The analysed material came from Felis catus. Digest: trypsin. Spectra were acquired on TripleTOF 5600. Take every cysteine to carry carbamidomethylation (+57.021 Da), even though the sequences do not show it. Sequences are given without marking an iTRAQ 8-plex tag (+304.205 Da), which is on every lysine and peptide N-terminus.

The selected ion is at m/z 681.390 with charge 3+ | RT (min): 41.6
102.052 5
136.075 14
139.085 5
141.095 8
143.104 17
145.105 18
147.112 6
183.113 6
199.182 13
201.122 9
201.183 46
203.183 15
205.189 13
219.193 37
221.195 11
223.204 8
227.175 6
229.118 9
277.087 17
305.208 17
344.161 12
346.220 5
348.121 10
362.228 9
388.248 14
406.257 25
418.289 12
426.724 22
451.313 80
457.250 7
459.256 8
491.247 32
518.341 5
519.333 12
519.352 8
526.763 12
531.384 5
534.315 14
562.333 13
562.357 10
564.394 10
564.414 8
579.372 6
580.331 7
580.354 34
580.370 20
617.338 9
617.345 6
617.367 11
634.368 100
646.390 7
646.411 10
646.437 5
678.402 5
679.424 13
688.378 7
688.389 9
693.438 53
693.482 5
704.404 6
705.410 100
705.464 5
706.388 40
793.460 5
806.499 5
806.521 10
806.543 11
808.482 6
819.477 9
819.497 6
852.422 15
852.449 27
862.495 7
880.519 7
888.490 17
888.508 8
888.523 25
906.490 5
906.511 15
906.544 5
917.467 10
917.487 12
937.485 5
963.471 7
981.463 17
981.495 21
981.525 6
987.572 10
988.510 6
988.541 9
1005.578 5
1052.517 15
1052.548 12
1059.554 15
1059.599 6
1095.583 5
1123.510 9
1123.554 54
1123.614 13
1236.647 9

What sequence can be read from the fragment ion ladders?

At charge 3+, a precursor m/z of 681.390 gives a neutral mass of 2041.148 Da.

The y ions, taken from the C-terminus, build up from water plus a proton (19.018):
y1 451.313: +432.295 = K(+304.21)
y2 580.354: +129.041 = E
y3 693.438: +113.084 = L/I
y4 806.521: +113.083 = L/I
Gap from the last y ion to MH+: 1235.63 = an open gap

Start at 1.007 (a proton) and follow the b series from the N-terminus:
b1 406.257: +405.250 = T with the terminal +304.21
b2 519.352: +113.095 = L/I
b3 634.368: +115.016 = D
b4 705.410: +71.042 = A
b5 852.449: +147.039 = M(+15.99)
b6 981.495: +129.046 = E
b7 1052.517: +71.022 = A
b8 1123.554: +71.037 = A
b9 1236.647: +113.093 = L/I

The peptide in the match is TLDAM(ox)EAALLLEK, at 2041.159 Da by calculation. These steps cannot tell L from I.

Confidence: 99%
Fragment ions:
y1: 451.31
y2: 580.35
y3: 693.44
y4: 806.52
b1: 406.26
b2: 519.35
b3: 634.37
b4: 705.41
b5: 852.45
b6: 981.50
b7: 1052.52
b8: 1123.55
b9: 1236.65
y2-H2O: 562.36
b6-CH4SO: 917.49
b6-H2O: 963.47
b8-CH4SO: 1059.55
int(AM(ox)E): 348.12